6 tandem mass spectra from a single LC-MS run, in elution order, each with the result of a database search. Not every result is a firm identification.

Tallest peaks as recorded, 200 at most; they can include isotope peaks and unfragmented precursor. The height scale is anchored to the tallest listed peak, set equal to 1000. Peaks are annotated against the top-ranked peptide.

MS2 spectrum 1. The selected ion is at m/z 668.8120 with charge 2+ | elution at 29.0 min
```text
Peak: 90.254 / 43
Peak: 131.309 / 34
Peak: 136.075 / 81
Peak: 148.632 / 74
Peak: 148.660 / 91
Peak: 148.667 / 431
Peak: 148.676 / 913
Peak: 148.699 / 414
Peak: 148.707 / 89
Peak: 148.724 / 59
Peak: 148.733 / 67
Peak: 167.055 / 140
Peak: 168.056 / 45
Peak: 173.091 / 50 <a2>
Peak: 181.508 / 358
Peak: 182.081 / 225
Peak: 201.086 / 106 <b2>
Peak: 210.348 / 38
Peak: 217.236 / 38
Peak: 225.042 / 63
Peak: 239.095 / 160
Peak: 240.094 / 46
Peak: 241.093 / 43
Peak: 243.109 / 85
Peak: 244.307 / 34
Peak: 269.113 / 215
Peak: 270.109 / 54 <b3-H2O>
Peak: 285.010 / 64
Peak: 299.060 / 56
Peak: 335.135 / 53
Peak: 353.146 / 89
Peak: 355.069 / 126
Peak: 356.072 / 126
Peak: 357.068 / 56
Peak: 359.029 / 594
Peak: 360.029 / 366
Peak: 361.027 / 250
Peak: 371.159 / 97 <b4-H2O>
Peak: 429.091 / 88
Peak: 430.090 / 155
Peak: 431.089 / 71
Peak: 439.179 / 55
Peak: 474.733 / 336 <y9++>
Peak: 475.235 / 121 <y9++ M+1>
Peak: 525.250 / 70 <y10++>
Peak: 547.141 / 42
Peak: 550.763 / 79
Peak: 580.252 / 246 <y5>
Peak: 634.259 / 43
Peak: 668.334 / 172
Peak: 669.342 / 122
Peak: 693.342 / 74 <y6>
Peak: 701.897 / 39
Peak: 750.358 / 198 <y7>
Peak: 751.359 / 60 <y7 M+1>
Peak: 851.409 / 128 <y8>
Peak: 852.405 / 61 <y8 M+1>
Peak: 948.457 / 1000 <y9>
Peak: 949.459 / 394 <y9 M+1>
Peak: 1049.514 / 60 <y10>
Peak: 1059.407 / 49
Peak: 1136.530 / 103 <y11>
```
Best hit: EASTPTGISASC(cam)R - confident
Mass error: +0.4 ppm
Bonds covered: 7 of 12

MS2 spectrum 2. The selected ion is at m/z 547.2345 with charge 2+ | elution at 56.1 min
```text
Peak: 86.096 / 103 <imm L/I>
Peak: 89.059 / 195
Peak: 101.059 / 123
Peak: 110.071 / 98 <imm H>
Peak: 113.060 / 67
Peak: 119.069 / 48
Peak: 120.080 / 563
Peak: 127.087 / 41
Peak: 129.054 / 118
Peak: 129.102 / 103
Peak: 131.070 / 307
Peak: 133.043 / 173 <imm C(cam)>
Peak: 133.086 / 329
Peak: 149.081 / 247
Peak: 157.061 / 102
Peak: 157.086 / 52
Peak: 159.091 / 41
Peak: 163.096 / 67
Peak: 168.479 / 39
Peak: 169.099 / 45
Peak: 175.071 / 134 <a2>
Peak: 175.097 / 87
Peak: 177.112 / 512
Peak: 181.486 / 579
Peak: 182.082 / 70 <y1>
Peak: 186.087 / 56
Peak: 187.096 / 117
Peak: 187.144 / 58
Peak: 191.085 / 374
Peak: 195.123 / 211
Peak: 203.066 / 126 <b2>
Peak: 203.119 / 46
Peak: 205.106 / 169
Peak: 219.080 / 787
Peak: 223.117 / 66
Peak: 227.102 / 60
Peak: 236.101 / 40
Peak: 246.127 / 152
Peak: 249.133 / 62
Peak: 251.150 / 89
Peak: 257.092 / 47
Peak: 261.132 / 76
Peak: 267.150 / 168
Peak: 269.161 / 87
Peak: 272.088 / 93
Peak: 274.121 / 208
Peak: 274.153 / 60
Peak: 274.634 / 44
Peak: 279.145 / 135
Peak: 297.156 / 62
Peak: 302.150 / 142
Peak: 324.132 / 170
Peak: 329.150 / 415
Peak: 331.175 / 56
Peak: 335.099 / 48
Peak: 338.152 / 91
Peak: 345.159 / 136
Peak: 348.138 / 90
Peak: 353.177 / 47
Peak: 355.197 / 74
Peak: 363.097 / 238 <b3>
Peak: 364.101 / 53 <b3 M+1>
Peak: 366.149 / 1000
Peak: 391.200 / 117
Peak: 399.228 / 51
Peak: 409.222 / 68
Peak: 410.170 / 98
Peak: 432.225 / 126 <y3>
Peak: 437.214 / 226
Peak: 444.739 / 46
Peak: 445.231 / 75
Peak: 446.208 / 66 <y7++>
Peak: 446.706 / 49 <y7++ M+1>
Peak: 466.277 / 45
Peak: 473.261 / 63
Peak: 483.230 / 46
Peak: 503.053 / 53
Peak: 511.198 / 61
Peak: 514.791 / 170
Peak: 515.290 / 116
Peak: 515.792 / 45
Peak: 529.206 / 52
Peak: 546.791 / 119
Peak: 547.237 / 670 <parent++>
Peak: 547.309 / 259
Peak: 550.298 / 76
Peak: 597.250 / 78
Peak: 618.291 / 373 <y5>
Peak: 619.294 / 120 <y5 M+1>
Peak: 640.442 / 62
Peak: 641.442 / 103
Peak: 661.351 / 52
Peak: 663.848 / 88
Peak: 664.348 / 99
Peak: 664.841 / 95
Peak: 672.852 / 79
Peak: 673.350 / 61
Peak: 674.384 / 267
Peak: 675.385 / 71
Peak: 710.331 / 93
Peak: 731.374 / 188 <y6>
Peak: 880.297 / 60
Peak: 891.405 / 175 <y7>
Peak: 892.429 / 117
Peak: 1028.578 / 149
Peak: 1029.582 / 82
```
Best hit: SDC(cam)LGEHLY - likely

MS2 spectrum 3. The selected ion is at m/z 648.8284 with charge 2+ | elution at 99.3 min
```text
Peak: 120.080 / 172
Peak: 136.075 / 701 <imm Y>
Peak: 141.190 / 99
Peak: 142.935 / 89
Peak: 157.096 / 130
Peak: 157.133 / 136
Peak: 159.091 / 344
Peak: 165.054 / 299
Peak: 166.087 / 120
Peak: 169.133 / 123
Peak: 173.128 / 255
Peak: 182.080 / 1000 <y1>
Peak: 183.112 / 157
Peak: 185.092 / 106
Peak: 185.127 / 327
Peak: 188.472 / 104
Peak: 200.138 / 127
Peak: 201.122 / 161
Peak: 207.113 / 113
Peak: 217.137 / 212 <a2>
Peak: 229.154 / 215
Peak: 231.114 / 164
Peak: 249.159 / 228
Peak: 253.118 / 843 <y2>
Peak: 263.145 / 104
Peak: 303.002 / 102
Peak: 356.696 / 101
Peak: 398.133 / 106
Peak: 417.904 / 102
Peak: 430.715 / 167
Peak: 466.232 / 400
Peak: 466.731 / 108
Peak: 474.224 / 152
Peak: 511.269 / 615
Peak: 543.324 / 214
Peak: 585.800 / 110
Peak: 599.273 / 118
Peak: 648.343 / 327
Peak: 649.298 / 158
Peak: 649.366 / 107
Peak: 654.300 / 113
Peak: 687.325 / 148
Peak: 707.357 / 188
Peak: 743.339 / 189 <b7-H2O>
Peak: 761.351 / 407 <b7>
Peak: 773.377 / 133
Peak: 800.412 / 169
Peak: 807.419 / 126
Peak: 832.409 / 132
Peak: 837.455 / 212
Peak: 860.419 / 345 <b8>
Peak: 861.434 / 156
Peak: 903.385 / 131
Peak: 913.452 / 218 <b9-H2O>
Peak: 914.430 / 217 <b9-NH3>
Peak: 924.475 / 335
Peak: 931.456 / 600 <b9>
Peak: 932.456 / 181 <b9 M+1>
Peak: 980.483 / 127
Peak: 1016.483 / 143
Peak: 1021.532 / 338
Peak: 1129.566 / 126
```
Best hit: LMNETTAVALAY - probable
Mass error: -0.7 ppm
Bonds covered: 5 of 11

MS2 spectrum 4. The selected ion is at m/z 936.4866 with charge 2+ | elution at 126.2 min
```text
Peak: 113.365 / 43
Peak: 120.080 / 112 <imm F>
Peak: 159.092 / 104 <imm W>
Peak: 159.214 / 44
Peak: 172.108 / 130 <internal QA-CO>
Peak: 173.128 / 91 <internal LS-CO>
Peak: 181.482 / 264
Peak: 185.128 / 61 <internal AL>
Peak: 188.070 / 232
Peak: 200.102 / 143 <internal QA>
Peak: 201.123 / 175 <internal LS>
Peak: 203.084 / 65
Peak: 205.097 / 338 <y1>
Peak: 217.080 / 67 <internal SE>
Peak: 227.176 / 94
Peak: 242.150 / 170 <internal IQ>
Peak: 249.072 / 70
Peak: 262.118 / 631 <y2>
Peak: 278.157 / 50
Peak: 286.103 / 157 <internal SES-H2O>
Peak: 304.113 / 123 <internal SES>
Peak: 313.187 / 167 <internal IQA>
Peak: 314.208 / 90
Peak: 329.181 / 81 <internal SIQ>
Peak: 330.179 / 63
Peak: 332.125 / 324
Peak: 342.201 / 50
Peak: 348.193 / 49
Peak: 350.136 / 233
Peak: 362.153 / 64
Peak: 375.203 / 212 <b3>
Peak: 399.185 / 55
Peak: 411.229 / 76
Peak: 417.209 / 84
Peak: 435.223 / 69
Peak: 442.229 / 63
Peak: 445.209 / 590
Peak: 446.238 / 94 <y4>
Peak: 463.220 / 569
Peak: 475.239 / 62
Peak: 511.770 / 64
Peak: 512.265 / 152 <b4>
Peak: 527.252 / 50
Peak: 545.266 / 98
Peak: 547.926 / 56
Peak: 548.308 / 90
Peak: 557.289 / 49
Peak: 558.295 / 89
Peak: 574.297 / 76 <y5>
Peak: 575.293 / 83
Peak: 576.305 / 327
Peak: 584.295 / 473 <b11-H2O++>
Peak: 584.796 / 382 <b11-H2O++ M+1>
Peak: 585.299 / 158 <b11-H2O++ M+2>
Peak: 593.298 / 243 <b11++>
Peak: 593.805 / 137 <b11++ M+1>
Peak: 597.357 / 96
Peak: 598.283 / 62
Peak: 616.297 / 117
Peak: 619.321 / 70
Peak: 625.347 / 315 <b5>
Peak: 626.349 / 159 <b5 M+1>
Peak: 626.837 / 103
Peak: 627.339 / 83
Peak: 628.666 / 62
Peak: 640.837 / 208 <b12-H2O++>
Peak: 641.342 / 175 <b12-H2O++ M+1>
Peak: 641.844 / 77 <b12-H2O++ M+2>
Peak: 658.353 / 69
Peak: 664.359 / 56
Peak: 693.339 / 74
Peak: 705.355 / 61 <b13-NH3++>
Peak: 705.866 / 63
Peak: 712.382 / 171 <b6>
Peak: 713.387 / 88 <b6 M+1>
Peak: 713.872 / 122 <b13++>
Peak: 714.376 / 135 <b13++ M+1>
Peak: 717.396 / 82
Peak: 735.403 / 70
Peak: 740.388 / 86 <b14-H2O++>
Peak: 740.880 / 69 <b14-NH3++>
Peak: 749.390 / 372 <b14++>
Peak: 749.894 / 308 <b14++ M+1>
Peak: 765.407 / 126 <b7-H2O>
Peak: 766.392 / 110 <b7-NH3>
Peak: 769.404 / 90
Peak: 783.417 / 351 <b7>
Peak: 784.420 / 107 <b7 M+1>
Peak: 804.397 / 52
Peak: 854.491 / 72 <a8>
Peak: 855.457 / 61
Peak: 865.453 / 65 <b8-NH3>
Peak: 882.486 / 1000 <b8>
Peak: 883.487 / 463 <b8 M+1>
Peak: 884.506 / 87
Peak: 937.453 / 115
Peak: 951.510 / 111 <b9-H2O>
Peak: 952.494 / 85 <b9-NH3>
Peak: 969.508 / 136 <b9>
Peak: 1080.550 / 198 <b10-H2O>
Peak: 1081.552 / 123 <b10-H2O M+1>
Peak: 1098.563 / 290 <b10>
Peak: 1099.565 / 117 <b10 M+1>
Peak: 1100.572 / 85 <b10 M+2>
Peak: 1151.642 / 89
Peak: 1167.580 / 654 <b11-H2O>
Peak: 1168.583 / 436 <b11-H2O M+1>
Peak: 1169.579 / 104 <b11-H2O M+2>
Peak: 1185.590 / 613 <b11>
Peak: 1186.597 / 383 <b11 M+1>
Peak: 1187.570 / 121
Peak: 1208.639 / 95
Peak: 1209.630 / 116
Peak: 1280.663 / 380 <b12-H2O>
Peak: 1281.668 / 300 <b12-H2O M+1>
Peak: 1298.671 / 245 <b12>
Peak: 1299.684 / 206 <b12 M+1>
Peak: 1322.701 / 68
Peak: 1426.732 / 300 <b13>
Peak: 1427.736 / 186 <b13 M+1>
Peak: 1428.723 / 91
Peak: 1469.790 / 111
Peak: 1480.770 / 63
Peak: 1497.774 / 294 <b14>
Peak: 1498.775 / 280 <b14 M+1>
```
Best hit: LFNHLSAVSESIQALGW - confident
Mass error: +0.5 ppm
Bonds covered: 14 of 16

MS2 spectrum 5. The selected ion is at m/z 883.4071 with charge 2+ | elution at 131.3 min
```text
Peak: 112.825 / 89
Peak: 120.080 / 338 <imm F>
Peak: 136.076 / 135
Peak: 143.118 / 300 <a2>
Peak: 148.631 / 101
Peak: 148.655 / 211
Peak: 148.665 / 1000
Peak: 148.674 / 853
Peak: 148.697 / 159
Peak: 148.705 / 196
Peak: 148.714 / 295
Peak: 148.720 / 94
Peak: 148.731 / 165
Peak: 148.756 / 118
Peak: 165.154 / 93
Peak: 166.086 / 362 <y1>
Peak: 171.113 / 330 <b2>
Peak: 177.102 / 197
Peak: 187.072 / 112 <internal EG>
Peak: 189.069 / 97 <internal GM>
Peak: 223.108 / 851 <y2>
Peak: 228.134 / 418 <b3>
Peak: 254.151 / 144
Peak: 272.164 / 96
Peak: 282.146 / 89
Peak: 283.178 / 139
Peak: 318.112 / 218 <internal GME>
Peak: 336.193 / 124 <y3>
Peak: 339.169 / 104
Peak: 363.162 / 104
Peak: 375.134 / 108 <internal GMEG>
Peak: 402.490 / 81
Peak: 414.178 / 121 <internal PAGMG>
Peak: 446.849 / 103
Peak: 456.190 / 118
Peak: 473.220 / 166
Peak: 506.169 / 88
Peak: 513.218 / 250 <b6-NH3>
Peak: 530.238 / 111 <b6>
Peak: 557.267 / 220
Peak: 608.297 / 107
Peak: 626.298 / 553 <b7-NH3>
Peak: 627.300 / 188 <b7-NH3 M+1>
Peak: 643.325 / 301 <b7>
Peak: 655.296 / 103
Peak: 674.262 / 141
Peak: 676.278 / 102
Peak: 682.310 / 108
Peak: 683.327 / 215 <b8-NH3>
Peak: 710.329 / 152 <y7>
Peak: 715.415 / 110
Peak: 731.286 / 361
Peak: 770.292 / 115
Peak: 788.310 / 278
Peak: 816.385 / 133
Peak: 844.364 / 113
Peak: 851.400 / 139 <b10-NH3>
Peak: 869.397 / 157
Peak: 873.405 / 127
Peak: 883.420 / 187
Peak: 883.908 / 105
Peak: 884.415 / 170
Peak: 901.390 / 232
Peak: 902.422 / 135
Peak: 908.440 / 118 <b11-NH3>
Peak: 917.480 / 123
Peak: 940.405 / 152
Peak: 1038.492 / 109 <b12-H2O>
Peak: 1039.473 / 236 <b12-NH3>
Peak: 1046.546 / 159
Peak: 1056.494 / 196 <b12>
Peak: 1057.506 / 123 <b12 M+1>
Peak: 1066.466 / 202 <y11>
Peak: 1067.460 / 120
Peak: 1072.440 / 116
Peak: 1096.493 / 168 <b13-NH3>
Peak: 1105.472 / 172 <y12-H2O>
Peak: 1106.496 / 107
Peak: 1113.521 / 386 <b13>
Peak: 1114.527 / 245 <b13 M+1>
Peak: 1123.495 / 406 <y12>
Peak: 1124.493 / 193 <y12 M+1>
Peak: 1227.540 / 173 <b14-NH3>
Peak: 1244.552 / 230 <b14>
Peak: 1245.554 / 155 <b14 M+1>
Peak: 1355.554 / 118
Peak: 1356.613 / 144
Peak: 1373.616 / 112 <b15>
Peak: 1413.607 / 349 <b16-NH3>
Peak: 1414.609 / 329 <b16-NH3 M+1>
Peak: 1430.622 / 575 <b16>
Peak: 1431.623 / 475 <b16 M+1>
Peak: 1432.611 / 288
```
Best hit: GIGMGNIGPAGMGMEGIGF - confident
Mass error: -0.0 ppm
Bonds covered: 12 of 18

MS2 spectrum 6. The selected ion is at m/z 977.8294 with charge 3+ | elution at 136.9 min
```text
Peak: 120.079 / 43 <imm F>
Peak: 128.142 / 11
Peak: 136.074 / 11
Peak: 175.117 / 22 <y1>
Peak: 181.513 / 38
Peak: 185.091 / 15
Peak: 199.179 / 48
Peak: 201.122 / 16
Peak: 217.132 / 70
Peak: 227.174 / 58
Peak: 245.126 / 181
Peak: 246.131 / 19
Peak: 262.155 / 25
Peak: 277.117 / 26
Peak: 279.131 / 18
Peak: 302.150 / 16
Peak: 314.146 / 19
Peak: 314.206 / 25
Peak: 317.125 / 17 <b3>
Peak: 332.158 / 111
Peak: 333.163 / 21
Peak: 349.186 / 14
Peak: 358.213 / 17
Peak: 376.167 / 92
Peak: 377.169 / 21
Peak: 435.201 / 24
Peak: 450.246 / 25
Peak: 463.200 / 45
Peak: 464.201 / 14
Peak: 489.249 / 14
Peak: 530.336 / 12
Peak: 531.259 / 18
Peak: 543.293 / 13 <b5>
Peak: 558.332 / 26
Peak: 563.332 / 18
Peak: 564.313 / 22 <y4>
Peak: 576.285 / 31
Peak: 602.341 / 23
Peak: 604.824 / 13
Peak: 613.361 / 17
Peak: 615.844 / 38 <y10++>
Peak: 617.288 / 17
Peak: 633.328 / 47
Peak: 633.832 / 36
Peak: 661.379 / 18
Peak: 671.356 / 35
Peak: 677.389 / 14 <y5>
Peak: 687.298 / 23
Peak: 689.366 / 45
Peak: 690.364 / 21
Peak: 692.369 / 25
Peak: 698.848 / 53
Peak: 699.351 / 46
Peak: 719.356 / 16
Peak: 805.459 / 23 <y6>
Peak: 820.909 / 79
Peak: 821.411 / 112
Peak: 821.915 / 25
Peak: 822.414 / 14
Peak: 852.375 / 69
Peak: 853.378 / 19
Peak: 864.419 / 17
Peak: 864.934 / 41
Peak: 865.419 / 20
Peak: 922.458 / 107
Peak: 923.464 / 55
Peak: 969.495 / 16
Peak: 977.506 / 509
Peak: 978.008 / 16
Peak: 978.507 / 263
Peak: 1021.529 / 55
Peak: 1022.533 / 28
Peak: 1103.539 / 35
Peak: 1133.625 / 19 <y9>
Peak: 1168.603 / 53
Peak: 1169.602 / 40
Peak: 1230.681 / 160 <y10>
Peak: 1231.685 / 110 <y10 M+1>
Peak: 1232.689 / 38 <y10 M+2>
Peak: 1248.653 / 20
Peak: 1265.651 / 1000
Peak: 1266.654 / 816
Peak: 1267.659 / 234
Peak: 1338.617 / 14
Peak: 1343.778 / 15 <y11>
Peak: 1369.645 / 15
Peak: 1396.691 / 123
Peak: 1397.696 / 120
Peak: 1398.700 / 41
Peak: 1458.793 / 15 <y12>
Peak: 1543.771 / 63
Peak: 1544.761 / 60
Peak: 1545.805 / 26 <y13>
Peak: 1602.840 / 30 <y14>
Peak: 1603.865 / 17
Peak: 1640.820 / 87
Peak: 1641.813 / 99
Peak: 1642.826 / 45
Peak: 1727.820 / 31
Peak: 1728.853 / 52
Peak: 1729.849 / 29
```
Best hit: MGQIIC(cam)NLGDNLGSDLPNTLQIFLER - probable
Mass error: +1.1 ppm
Bonds covered: 12 of 25

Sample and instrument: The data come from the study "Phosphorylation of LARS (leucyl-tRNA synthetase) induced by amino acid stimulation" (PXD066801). Sample organism: Homo sapiens. The study asks which post-translational modifications leucyl-tRNA synthetase (LARS) acquires when cells are stimulated with amino acids, linked to its lysosomal, mTORC1-activating role. FLAG-tagged LARS expressed in HEK293T cells was affinity-purified after 24 h amino acid starvation or after 1 h amino acid restimulation, and the LARS gel band was analysed for phosphorylation. Digestion of the proteins employed trypsin. Measurements were performed with Orbitrap Eclipse as the instrument.